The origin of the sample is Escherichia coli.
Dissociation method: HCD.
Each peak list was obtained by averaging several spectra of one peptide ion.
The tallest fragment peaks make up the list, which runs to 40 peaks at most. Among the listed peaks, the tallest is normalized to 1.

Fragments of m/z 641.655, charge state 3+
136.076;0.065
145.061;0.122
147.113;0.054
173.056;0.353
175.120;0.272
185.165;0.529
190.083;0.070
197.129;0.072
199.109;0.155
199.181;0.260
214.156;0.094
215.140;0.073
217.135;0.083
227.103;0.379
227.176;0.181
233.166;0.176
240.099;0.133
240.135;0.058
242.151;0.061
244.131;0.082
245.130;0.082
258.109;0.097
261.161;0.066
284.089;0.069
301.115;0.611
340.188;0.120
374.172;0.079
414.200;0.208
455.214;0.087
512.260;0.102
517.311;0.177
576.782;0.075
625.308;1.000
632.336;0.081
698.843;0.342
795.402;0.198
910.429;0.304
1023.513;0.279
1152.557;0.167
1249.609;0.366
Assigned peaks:
  136.076 Y immonium
  145.061 a1
  173.056 b1
  175.120 y1
  199.109 internal PE-CO
  199.181 internal II-CO
  214.156 internal QI-CO
  217.135 internal FP-CO
  227.103 internal PE
  227.176 internal II
  233.166 internal IF-CO
  242.151 internal QI
  244.131 internal DK
  245.130 internal FP
  261.161 internal IF
  284.089 b2-NH3
  301.115 b2
  340.188 internal PEI
  374.172 internal FPE
  414.200 b3
  455.214 internal PEID
  512.260 y8(2+)
  517.311 y4
  576.782 y9(2+)
  625.308 y10(2+)
  632.336 y5
  698.843 y11(2+)
  795.402 y6
  910.429 y7
  1023.513 y8
  1152.557 y9
  1249.609 y10
ID: [Carbamyl]-EQIIFPEIDYDKVDR
ID confidence: 0.99
Modified residues: carbamylation on the N-terminus
Share of listed intensity explained: 86%
Backbone bonds with an ion: 12 of 14
Stretches of unproven order: K12-D14